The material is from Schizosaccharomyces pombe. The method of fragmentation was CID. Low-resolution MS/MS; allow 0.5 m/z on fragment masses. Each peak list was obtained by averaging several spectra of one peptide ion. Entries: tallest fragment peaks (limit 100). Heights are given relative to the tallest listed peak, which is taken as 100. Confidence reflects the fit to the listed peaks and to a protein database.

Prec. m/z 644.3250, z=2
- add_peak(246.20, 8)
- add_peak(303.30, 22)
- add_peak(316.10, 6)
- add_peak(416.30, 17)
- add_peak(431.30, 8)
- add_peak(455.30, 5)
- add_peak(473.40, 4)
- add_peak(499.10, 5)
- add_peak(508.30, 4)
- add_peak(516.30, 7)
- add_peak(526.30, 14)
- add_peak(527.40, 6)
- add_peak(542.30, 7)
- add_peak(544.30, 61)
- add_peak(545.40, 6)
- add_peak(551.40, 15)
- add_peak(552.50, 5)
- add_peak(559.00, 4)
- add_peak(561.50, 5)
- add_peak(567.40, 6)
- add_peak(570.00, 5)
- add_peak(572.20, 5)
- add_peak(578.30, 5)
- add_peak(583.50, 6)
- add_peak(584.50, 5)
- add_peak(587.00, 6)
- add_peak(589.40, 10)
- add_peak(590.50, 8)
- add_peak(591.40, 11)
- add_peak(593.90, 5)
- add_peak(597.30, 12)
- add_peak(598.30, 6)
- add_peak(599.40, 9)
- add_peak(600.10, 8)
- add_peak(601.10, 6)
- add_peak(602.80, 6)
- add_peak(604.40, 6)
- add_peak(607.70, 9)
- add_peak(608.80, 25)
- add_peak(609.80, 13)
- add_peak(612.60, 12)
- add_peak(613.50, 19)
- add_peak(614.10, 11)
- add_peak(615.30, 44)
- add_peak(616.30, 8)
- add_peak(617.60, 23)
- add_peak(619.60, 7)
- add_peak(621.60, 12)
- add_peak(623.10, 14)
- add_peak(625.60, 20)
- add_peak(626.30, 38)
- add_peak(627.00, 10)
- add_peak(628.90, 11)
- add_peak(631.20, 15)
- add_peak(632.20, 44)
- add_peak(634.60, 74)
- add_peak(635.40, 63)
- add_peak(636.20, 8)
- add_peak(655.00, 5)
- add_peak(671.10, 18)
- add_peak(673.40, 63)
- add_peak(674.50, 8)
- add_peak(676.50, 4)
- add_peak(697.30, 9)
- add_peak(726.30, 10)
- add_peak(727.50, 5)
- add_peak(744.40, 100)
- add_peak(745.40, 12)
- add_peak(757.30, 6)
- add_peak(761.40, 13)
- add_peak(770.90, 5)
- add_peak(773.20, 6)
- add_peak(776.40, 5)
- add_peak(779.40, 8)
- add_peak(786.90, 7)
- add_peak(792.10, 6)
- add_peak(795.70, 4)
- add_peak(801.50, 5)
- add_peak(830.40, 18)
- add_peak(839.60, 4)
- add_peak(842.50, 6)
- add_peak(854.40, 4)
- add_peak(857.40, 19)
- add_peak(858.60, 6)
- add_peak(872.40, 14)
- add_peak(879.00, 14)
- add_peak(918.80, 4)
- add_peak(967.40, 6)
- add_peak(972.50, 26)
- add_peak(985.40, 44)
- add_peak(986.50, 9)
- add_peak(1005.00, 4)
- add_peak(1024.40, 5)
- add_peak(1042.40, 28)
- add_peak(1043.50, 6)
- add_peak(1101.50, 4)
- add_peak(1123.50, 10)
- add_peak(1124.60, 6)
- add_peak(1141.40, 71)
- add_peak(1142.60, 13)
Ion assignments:
y2 +VK 246.20
y3 +G 303.30
y4 +L 416.30
y5 +Q 544.30
y6 +E 673.40
y7 +A 744.40
y8 +L 857.40
y9 +D 972.50
y10 +E 1101.50
y10^2+ 551.40
b3 +DAE 316.10
b6 +DLA 615.30
b8 +EQ 872.40
b9 +L 985.40
b10 +G 1042.40
b11 +V 1141.40
b6-H2O 597.30
b7-H2O 726.30
b8-H2O 854.40
b9-H2O 967.40
b10-H2O 1024.40
b11-H2O 1123.50
a5 516.30
y5-H2O or b5-H2O 526.30
y5 M+1 545.40
b6-H2O M+1 598.30
b6 M+1 616.30
y6 M+1 674.50
y7 M+1 745.40
y8 M+1 858.60
b9 M+1 986.50
b10 M+1 1043.50
b11 M+1 1142.60
Candidates, best first:
1. DAEDLAEQLGVK	almost certain, 99%
Share of listed intensity explained: 48%
Cleavages seen: 10 of 11
Protein match: Eukaryotic translation initiation factor 5B (SPAC56F8.03, Q10251)
Protein positions: 897-908
Species: Schizosaccharomyces pombe
Residues the ladder does not order: D1-A2